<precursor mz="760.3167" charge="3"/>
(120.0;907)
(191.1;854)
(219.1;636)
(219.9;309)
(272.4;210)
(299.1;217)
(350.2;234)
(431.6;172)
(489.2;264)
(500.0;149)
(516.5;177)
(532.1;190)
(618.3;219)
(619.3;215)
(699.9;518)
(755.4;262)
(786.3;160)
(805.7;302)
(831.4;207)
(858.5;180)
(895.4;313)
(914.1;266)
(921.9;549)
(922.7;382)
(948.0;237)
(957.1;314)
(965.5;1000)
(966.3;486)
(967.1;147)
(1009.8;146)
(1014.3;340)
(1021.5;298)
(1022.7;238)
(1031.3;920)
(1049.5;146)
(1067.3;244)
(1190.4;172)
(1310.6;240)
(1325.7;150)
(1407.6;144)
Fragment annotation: 489.2 = y4+, 618.3 = y5+ +E, 1021.5 = y8+ +C[+57.0215]QD, 1310.6 = y11+ +SSD, 921.9 = y16++, 965.5 = y17++ +S, 1031.3 = y18++ +M, 219.1 = b2+ +FA, 350.2 = b3+ +M, 831.4 = b15++, 1067.3 = b19++, 191.1 = a2+, 431.6 = y11-H2O+++ or y7++, 120.0 = F immonium
Top hit: FAMSPSNFSSSDC[+57.0215]QDEEGRK 90%
PTMs: carbamidomethylation on C13 | Elemental formula: C92H139N27O37S2 | Calculated mass: 2277.9267 Da | Explained intensity: 51% | Bonds covered: 8 of 19 | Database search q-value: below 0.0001 | Protein's organism: Homo sapiens | Measured neutral mass: 2277.928 Da | Residues whose order the peaks leave open: F1-A2, P5-S9, S10-D12, C13-D15, E17-R19

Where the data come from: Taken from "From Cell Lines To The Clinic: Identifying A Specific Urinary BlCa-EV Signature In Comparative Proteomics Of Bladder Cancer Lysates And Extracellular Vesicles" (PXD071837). The sample analysed here came from Homo sapiens. Peptides were produced with trypsin as the protease. MS2 spectra: HCD, acquired on Orbitrap Eclipse. Fragment tolerance: 0.5 m/z.